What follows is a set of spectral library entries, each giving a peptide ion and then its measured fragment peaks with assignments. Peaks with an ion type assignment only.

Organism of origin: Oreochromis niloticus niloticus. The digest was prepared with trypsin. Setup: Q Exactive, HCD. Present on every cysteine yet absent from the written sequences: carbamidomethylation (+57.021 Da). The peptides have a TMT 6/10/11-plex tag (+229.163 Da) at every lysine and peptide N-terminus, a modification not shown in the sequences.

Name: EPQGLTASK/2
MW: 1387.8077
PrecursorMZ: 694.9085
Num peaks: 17
226.118 8 internal PQ
230.170 100 tag ion
283.140 8 internal PQG
331.218 36 a1
359.212 52 b1
376.275 26 y1
463.307 14 y2
515.808 7 y8^2+
534.345 9 y3
584.325 5 b3
635.392 16 y4
641.345 5 b4
685.905 4 p-H2O^2+
686.405 5 p-H2O^2+ iso1
748.477 4 y5
805.496 13 y6
1030.608 31 y8
Estimated confidence: very high, 99%

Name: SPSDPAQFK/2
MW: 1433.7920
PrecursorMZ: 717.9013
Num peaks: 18
101.071 3 Q immonium
120.081 3 F immonium
169.097 2 internal PA
230.170 100 tag ion
289.207 15 a1
297.156 4 internal PAQ
300.119 4 internal PSD
317.202 33 b1
376.275 29 y1
501.286 3 b3
523.344 11 y2
616.313 51 b4
651.402 6 y3
708.899 4 p-H2O^2+
722.440 3 y4
784.402 2 b6
819.492 42 y5
1118.601 11 y8
Estimated confidence: very high, 99%

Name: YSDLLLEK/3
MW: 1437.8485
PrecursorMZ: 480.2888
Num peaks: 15
102.055 4 E immonium
136.076 3 Y immonium
230.170 40 tag ion
244.157 3 y2-H2O^2+
365.239 4 a1
376.275 52 y1
393.233 7 b1
487.307 9 y2-H2O
505.318 58 y2
595.292 100 b3
618.402 27 y3
680.381 5 a4
708.376 47 b4
793.466 4 a5
821.459 16 b5
Estimated confidence: very high, 99%